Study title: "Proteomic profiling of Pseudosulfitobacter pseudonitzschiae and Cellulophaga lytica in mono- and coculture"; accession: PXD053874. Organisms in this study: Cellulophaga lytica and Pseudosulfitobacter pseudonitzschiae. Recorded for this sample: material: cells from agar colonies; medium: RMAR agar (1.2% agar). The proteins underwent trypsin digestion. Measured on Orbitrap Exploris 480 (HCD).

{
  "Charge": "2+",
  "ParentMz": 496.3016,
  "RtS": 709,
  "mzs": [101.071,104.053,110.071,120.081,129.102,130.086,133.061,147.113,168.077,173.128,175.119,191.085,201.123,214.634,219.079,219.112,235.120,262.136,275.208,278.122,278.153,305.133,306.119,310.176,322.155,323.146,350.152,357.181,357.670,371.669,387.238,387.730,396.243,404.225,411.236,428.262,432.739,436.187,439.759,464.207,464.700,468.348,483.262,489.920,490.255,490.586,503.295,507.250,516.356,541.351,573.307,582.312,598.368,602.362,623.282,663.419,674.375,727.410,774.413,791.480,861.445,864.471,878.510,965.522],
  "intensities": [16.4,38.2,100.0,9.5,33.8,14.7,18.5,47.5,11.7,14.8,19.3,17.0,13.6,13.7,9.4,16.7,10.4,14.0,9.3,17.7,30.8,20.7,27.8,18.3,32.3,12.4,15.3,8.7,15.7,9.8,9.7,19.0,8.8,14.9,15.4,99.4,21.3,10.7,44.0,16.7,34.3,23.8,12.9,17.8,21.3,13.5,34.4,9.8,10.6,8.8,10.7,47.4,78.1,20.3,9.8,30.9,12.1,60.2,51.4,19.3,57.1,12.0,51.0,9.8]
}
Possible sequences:
  ISQFIQKK - secure
Matched intensity: 22%
Backbone bonds with an ion: 6 of 7
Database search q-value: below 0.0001
Matched peaks:
mz,ion
147.113,y1
275.208,y2
516.356,y4
663.419,y5
791.480,y6
396.243,y6^2
878.510,y7
439.759,y7^2
201.123,b2
129.102,y1-H2O
130.086,y1-NH3
387.730,y6-NH3^2
173.128,a2
101.071,Q immonium
120.081,F immonium
Further peaks fit a co-eluting peptide: MSGDVVSAAR/2 at m/z 496.74, with y1 175.119, b2 219.079, y4 404.225, y5 503.295, y6 602.362, y8 774.413, y9 861.445